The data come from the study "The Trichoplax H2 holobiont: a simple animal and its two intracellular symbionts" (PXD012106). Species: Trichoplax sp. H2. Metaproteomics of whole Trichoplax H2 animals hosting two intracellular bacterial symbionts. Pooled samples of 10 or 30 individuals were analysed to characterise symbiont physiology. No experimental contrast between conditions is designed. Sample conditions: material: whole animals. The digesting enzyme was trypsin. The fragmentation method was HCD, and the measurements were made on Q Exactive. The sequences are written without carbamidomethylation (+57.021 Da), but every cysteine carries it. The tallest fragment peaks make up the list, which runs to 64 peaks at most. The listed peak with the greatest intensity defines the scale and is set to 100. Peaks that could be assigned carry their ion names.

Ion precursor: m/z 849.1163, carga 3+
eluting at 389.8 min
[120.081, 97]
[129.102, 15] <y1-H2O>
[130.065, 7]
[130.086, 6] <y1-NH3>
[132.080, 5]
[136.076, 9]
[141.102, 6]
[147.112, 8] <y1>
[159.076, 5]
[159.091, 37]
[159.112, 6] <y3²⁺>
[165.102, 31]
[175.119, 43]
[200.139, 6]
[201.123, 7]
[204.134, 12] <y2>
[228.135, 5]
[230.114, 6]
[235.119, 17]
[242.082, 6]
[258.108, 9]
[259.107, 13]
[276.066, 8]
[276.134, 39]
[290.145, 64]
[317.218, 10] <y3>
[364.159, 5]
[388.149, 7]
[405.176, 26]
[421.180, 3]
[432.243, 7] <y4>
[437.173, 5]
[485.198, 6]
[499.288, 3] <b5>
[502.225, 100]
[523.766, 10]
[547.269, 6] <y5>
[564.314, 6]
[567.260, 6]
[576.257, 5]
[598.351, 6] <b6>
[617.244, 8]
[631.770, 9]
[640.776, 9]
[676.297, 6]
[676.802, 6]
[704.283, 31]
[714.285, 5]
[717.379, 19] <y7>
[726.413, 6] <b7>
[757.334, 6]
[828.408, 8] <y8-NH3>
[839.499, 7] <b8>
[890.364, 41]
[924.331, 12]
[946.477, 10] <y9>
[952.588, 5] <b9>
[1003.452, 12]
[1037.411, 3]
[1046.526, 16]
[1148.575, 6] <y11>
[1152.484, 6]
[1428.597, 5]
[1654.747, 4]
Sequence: VDKGVVQLLGTSAETTTQGLDDLGK (very likely, 90%)
Error: -0.5 ppm
Protein match: Fructose-bisphosphate aldolase (TRIADDRAFT_38271, B3S803)
Precursor neutral mass: 2544.327 Da
Stretches of unproven order: V1-V5, G10-E14, T17-Q18, G19-L20
Probably mixed in: FQEVPHEGPMCDLLWSDPDDR [z=3] - y1 175.119, b2 276.134, y2 290.145, b3 405.176, y4 502.225, y6 704.283, y7 890.364, y8 1003.452